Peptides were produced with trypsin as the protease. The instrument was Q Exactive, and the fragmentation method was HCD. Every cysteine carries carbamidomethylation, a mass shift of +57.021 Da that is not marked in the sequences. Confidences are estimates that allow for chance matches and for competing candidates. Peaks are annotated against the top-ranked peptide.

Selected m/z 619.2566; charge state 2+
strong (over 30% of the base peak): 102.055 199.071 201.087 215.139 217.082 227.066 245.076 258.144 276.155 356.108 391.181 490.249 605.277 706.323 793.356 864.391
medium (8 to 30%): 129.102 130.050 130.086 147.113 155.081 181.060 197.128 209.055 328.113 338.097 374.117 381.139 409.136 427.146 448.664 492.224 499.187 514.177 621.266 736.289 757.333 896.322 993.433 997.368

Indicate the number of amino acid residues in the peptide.
Residue count: 11.

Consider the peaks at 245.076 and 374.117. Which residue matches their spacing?
A gap of 129.041 fits glutamate (E), residue mass 129.043.

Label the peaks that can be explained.
  147.113 y1 +K
  276.155 y2 +E
  391.181 y3 +D
  490.249 y4 +V
  605.277 y5 +D
  706.323 y6 +T
  793.356 y7 +S
  864.391 y8 +A
  993.433 y9 +E
  245.076 b2 +ED
  374.117 b3 +E
  129.102 y1-18
  130.086 y1-17
  258.144 y2-18
  227.066 b2-18
  356.108 b3-18
  427.146 b4-18
  514.177 b5-18
  102.055 a1
  217.082 a2
  201.087 internal EA

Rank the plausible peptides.
EDEASTDVDEK 99%

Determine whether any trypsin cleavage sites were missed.
No missed sites.

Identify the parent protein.
Monocarboxylate transporter 1 (Slc16a1, P53986), residues 457 to 467.

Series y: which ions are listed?
y1, y2, y3, y4, y5, y6, y7, y8 and y9.

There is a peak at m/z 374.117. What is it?
The ion b3 accounts for m/z 374.117: the first 3 residues (EDE), charge 1+.